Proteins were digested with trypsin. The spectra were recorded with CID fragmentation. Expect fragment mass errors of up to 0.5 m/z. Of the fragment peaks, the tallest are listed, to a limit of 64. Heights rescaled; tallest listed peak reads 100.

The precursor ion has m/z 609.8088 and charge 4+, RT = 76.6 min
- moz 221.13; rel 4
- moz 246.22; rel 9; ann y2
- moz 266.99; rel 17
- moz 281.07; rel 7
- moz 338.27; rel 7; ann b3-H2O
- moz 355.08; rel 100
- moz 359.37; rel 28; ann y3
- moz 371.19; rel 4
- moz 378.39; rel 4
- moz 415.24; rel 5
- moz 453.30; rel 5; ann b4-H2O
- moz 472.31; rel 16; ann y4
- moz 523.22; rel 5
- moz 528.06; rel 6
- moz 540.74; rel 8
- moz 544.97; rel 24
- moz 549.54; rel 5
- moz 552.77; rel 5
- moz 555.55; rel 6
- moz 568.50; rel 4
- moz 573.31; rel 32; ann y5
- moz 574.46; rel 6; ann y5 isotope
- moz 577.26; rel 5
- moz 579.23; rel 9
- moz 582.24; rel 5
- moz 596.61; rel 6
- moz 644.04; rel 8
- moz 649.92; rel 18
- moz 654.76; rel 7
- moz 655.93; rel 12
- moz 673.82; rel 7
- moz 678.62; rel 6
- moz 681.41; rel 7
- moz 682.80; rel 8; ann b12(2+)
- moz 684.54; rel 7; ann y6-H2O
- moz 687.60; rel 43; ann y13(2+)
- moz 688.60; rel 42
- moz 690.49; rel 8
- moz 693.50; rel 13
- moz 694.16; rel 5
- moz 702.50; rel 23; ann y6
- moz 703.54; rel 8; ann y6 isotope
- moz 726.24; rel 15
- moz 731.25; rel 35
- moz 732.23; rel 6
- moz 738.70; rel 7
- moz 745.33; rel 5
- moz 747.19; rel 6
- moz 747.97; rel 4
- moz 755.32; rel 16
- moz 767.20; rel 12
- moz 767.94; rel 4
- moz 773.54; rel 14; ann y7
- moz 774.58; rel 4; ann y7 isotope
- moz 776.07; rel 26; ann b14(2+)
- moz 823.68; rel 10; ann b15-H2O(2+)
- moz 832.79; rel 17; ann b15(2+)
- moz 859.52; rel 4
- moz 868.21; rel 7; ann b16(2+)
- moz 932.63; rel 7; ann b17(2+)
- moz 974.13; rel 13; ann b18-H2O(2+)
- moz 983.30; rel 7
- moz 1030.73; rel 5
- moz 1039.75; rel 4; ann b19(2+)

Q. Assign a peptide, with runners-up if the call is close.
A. EILDEYATKDDAEGLAETILAR 0.99

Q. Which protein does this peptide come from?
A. DNA-directed RNA polymerase subunit beta (rpoB, A0A1M5ZRY5, Butyrivibrio fibrisolvens), residues 373 to 394.

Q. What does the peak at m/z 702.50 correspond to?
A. For m/z 702.50, the assignment is y6: the last 6 residues (ETILAR), charge 1+.

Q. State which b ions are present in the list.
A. b12, b14, b15, b16, b17 and b19.